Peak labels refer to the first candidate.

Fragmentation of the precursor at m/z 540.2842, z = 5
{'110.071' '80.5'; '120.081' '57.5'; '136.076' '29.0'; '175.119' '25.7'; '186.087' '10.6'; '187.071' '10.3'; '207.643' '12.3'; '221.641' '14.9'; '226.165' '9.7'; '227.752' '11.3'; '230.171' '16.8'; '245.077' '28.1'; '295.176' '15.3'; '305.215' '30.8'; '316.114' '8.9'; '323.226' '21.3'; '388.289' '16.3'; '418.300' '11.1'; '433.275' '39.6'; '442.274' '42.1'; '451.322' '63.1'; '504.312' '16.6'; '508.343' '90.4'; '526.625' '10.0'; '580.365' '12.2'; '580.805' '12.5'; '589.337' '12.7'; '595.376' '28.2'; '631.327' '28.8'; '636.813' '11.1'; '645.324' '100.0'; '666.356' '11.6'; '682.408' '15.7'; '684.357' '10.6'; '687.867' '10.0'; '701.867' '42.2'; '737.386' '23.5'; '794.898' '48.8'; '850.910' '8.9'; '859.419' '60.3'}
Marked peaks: 451.322 is y1 | 226.165 is y1²⁺ | 508.343 is y2 | 595.376 is y3 | 682.408 is y4 | 433.275 is b1 | 504.312 is b2 | 580.805 is b7²⁺ | 645.324 is b8²⁺ | 701.867 is b9²⁺ | 737.386 is b10²⁺ | 794.898 is b11²⁺ | 859.419 is b12²⁺ | 636.813 is b8-NH3²⁺ | 850.910 is b12-NH3²⁺ | 186.087 is int AN | 187.071 is int AD | 245.077 is int DE | 316.114 is int ADE | 305.215 is tag ion
Potential peptides: {"(tmtpro)-QAQQERDELADEIANSSGK(tmtpro)": "99%"}
Formula: C99[13C]14H187N29[15N]4O42
Calculated mass: 2696.3862 Da
Error: -0.6 ppm
Bonds covered: 12 of 18
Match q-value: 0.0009
Order taken from the database: Q3-D7, I13-N15

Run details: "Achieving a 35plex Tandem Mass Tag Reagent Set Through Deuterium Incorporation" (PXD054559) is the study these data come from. Source species: Homo sapiens. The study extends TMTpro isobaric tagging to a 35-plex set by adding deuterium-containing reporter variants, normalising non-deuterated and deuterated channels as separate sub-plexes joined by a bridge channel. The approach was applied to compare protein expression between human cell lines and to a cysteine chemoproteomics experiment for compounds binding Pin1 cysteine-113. Sample conditions: material: cells. The peptides result from digestion with trypsin. Peptide fragmentation: HCD.